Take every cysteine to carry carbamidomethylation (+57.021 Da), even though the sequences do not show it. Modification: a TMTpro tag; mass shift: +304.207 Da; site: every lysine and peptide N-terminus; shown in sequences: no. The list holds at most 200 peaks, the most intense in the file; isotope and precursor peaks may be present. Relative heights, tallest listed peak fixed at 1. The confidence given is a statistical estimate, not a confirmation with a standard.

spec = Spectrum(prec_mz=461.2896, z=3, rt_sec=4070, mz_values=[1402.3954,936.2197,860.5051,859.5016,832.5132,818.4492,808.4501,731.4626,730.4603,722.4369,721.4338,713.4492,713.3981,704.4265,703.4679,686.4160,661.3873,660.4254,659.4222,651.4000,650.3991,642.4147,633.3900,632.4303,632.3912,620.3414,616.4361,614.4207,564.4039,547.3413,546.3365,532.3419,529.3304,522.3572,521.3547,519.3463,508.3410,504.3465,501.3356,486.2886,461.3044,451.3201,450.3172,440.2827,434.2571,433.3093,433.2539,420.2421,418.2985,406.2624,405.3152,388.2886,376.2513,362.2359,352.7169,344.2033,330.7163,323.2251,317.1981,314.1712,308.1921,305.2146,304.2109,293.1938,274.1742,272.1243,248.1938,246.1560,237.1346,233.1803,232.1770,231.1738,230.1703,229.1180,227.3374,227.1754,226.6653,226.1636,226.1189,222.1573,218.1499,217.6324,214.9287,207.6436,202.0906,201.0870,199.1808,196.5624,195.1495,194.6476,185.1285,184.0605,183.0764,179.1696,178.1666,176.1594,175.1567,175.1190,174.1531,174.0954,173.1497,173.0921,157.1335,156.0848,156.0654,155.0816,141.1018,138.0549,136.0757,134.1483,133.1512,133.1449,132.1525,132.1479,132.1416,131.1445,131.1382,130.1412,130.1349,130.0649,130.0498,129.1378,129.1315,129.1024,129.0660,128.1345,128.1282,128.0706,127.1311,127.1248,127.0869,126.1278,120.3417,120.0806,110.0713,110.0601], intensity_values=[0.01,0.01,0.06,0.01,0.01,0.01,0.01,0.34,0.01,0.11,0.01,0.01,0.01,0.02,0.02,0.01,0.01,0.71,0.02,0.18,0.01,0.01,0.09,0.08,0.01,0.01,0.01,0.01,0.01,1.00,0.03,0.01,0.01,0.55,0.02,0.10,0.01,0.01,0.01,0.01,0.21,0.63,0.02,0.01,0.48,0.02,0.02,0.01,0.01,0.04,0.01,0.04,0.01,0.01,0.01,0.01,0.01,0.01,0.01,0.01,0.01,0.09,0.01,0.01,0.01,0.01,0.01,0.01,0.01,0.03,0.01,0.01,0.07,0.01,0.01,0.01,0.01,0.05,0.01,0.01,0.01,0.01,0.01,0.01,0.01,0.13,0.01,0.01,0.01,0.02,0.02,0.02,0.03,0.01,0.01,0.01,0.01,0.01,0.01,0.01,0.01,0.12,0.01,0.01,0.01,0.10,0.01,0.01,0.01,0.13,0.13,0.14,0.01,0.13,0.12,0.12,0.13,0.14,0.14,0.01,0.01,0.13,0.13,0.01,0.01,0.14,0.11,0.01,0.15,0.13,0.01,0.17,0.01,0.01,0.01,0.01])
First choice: ELIAEAK
Estimated probability: 0.45
Other candidates: ELLAEAK (prob. 0.45)
The I/L forms fit the peaks equally well.
Ion assignments (first sequence): 126.1278 tag reporter, 127.1248 tag reporter, 127.1311 tag reporter, 128.1282 tag reporter, 128.1345 tag reporter, 129.1315 tag reporter, 129.1378 tag reporter, 130.1349 tag reporter, 130.1412 tag reporter, 131.1382 tag reporter, 131.1445 tag reporter, 132.1416 tag reporter, 132.1479 tag reporter, 132.1525 tag reporter, 133.1449 tag reporter, 133.1512 tag reporter, 134.1483 tag reporter, 157.1335 int. IA-CO, 173.0921 int. AE-CO, 174.0954 int. AE-CO M+1, 183.0764 int. AE-H2O, 185.1285 int. IA, 199.1808 int. LI-CO, 201.0870 int. AE, 202.0906 int. AE M+1, 226.1636 y1^2, 226.6653 y1^2 M+1, 227.1754 int. LI, 272.1243 int. AEA, 305.2146 intact tag, 314.1712 int. IAE, 317.1981 y3-H2O^2, 352.7169 y4-H2O^2, 406.2624 a1, 433.3093 y1-H2O, 434.2571 b1, 451.3201 y1, 504.3465 y2-H2O, 519.3463 a2, 522.3572 y2, 529.3304 b2-H2O, 547.3413 b2, 632.4303 a3, 633.3900 y3-H2O, 642.4147 b3-H2O, 651.4000 y3, 660.4254 b3, 703.4679 a4, 704.4265 y4-H2O, 713.4492 b4-H2O, 722.4369 y4, 731.4626 b4, 832.5132 a5, 860.5051 b5

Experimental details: The sample material stems from Rattus norvegicus. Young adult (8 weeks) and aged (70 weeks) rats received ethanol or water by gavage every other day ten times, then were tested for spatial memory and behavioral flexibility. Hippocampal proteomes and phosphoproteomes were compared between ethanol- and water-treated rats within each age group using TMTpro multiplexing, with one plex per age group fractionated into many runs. Sample conditions: material: hippocampus; time: young adult (8 weeks old at start); tmt mix: ethanol gavage and water gavage rats; fraction: 1. Enzyme used for proteolysis: trypsin. Instrument used: Q Exactive HF.